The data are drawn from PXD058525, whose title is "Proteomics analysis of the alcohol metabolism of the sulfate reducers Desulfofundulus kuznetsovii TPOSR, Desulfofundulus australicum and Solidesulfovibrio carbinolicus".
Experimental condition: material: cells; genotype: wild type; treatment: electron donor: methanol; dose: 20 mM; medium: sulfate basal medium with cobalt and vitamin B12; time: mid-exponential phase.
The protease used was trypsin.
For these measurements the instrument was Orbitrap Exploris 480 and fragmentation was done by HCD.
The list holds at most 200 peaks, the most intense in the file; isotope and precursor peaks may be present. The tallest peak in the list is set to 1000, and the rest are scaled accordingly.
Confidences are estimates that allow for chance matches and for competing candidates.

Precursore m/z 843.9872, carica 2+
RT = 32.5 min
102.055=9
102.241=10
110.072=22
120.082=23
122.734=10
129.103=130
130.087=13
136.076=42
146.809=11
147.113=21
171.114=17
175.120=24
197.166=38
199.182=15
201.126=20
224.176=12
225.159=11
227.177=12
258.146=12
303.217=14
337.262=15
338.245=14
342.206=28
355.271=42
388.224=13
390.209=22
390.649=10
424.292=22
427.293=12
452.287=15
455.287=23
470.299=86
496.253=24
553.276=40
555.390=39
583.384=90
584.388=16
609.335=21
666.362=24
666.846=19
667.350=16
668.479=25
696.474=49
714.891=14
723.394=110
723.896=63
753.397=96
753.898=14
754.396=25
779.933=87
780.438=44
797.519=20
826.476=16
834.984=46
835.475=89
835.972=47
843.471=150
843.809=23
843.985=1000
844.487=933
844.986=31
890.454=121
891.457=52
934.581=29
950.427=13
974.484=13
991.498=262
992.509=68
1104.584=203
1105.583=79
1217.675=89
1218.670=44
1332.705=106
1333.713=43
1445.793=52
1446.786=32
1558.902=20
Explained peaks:
843.985  prec^2+
844.487  prec^2+ iso1
991.498  y8
1104.584  y9
890.454  y7
723.394  y12^2+
1332.705  y11
753.397  y6
583.384  b5
1217.675  y10
835.475  prec-NH3^2+
779.933  y13^2+
470.299  b4
1105.583  y9 iso1
992.509  y8 iso1
723.896  y12^2+ iso1
891.457  y7 iso1
1445.793  y12
696.474  b6
835.972  prec-NH3^2+ iso1
834.984  prec-H2O^2+
780.438  y13^2+ iso1
1218.670  y10 iso1
1333.713  y11 iso1
136.076  imm. Y
355.271  b3
553.276  y4
555.390  a5
1446.786  y12 iso1
844.986  prec^2+ iso2
934.581  b8
342.206  int LLD
754.396  y6 iso1
668.479  a6
496.253  y8^2+
175.120  y1
666.362  y5
455.287  int LLDI
110.072  imm. H
390.209  y3
609.335  y10^2+
797.519  b7
201.126  int SI
666.846  y11^2+
667.350  y11^2+ iso1
584.388  b5 iso1
337.262  b3-H2O
199.182  int LL-CO
452.287  b4-H2O
714.891  y12-NH3^2+
338.245  b3-NH3
974.484  y8-NH3
224.176  b2-H2O
227.177  int LL
225.159  b2-NH3
Call: KLLDIITHSIYTNR
Match confidence: secure
PTMs: none
Elemental formula: C76H127N21O22
Precursor error: +7.9 ppm
Explained intensity: 88%
Backbone bonds with an ion: 12 of 13
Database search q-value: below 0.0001
Observed mass: 1685.960 Da
Order not shown by the fragments: T12-N13